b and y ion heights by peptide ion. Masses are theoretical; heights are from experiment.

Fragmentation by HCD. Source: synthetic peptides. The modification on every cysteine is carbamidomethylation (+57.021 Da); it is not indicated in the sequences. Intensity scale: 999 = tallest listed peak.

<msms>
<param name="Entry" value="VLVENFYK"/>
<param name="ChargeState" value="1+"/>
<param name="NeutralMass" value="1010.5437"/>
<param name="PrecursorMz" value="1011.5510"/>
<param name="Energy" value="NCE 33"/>
<mz>147.1128 213.1598 310.1761 312.2282 441.2708 457.2445 555.3137 571.2875 700.3301 702.3821 799.3985 912.4825</mz>
<intensity>210 999 410 380 180 629 240 839 659 360 430 90</intensity>
<ion>"y1" "b2" "y2" "b3" "b4" "y3" "b5" "y4" "y5" "b6" "y6" "y7"</ion>
</msms>

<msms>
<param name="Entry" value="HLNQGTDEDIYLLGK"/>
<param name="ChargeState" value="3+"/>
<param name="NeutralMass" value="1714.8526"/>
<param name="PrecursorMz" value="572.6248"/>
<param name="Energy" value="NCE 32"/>
<mz>147.1128 159.1128 204.1343 247.1295 251.1503 275.6403 317.2183 326.1641 353.7285 365.1932 383.6776 430.3024 493.2518 505.7123 550.2732 593.3657 651.3209 706.4498 766.3478 821.4767 895.3904 950.5193 1010.4174 1065.5463 1123.5015 1166.5940 1286.5648</mz>
<intensity>160 20 719 110 270 100 589 50 40 170 30 440 260 20 310 999 140 270 230 390 50 150 380 190 120 20 50</intensity>
<ion>"y1" "y3^2" "y2" "b4^2" "b2" "b5^2" "y3" "b6^2" "y6^2" "b3" "b7^2" "y4" "b4" "b9^2" "b5" "y5" "b6" "y6" "b7" "y7" "b8" "y8" "b9" "y9" "b10" "y10" "b11"</ion>
</msms>

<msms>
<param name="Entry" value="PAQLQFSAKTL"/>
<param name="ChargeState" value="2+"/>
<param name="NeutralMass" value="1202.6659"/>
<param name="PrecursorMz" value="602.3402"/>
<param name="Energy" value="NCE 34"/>
<mz>132.1019 169.0972 233.1496 297.1557 361.2445 410.2398 432.2816 519.3137 536.7929 538.2984 666.3821 685.3668 772.3988 794.4407 843.4359 907.5247 971.5309 1035.5834 1106.6205</mz>
<intensity>90 400 350 999 230 240 90 130 130 210 170 110 70 140 100 150 60 100 160</intensity>
<ion>"y1" "b2" "y2" "b3" "y3" "b4" "y4" "y5" "b10^2" "b5" "y6" "b6" "b7" "y7" "b8" "y8" "b9" "y9" "y10"</ion>
</msms>

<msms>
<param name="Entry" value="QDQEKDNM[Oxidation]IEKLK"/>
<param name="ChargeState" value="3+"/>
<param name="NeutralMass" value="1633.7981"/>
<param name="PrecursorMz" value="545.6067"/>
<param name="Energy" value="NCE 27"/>
<mz>147.1128 194.6496 244.0928 260.1969 315.7129 372.1514 388.2918 389.2306 446.2520 503.2007 503.7655 517.3344 567.8130 629.2889 630.4185 632.3343 696.3636 744.3159 744.8536 753.8771 777.4539 891.4968</mz>
<intensity>483 56 427 202 56 56 281 202 606 112 168 808 528 67 640 707 808 123 404 999 90 45</intensity>
<ion>"y1" "y3^2" "b2" "y2" "y5^2" "b3" "y3" "y6^2" "y7^2" "b8^2" "y8^2" "y4" "y9^2" "b5" "y5" "y10^2" "y11^2" "b6" "b12^2" "y12^2" "y6" "y7"</ion>
</msms>

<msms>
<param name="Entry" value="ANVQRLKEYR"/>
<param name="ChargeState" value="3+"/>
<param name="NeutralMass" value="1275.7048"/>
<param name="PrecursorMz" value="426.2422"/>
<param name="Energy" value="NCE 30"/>
<mz>175.1190 186.0873 285.1557 298.1635 338.1823 341.7034 432.7561 467.2249 470.2722 496.7854 546.3196 551.8038 569.3154 595.3198 603.3411 682.3995 708.4039</mz>
<intensity>100 310 40 10 270 10 120 180 20 669 999 90 20 250 749 30 40</intensity>
<ion>"y1" "b2" "b3" "y4^2" "y2" "b6^2" "y6^2" "y3" "b8^2" "y7^2" "y8^2" "b9^2" "b5" "y4" "y9^2" "b6" "y5"</ion>
</msms>

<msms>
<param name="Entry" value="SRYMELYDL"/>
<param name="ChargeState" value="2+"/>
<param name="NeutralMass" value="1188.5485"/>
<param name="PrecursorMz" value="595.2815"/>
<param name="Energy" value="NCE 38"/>
<mz>132.1019 244.1404 247.1288 407.2037 538.2442 667.2868 780.3709 943.4342 1058.4612</mz>
<intensity>270 80 230 50 90 999 370 80 210</intensity>
<ion>"y1" "b2" "y2" "b3" "b4" "b5" "b6" "b7" "b8"</ion>
</msms>

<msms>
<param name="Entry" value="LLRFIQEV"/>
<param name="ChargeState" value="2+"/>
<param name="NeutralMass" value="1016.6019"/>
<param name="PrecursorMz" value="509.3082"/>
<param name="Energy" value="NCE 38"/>
<mz>118.0863 227.1754 247.1288 265.6761 322.2181 383.2765 386.2474 530.3449 643.4290 771.4875 791.4410 900.5302 904.5251</mz>
<intensity>758 143 33 22 11 779 22 801 999 922 220 351 132</intensity>
<ion>"y1" "b2" "y2" "b4^2" "b5^2" "b3" "b6^2" "b4" "b5" "b6" "y6" "b7" "y7"</ion>
</msms>

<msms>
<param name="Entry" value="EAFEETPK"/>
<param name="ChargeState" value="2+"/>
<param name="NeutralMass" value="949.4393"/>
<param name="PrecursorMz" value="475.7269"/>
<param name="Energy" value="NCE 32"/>
<mz>147.1128 201.0870 244.1656 302.1529 345.2133 348.1554 375.6871 474.2558 603.2985 750.3668 821.4039</mz>
<intensity>120 140 999 90 300 20 190 370 779 480 70</intensity>
<ion>"y1" "b2" "y2" "y5^2" "y3" "b3" "y6^2" "y4" "y5" "y6" "y7"</ion>
</msms>

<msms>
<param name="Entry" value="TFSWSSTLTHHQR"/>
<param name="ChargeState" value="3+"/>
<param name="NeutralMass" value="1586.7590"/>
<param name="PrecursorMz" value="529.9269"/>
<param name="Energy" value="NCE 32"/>
<mz>175.1190 249.1234 303.1775 336.1554 339.6751 396.2172 440.2365 446.7410 490.2570 533.7731 577.2953 626.8127 670.3287 678.3430 743.8629 791.4271 892.4748 979.5068 1066.5388</mz>
<intensity>150 300 150 60 30 30 270 70 190 539 270 320 999 380 60 160 140 170 330</intensity>
<ion>"y1" "b2" "y2" "b3" "y5^2" "y6^2" "y3" "y7^2" "y8^2" "y9^2" "y4" "y10^2" "y11^2" "y5" "y12^2" "y6" "y7" "y8" "y9"</ion>
</msms>

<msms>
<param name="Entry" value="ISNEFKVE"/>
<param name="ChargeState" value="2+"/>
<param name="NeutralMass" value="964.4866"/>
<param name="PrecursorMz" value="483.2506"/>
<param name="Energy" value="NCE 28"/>
<mz>148.0604 201.1234 247.1288 315.1663 375.2238 383.1925 426.7085 444.2089 522.2922 591.2773 651.3348 719.3723 765.3777 818.4407 852.4098</mz>
<intensity>180 380 70 40 270 50 40 60 340 30 160 30 539 60 999</intensity>
<ion>"y1" "b2" "y2" "b3" "y3" "y6^2" "y7^2" "b4" "y4" "b5" "y5" "b6" "y6" "b7" "y7"</ion>
</msms>

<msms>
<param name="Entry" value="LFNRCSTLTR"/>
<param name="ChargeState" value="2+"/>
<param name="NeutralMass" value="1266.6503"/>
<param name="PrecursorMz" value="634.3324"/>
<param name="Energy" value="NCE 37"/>
<mz>175.1190 261.1598 276.1666 389.2507 447.2347 490.2984 504.2562 531.3038 577.3304 577.7904 737.3610 778.3665 879.4141 992.4982 1093.5459</mz>
<intensity>999 230 100 100 60 90 70 130 230 80 480 80 230 210 140</intensity>
<ion>"y1" "b2" "y2" "y3" "y7^2" "y4" "y8^2" "b4" "y5" "y9^2" "y6" "b6" "b7" "b8" "b9"</ion>
</msms>

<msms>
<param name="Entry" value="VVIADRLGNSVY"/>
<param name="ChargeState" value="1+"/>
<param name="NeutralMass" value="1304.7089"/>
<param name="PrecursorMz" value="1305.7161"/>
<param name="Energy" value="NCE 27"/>
<mz>654.3933 767.4774 808.4312 938.5418 1025.5739 1107.5793 1124.6422</mz>
<intensity>130 30 999 40 60 40 200</intensity>
<ion>"b6" "b7" "y7" "b9" "b10" "y10" "b11"</ion>
</msms>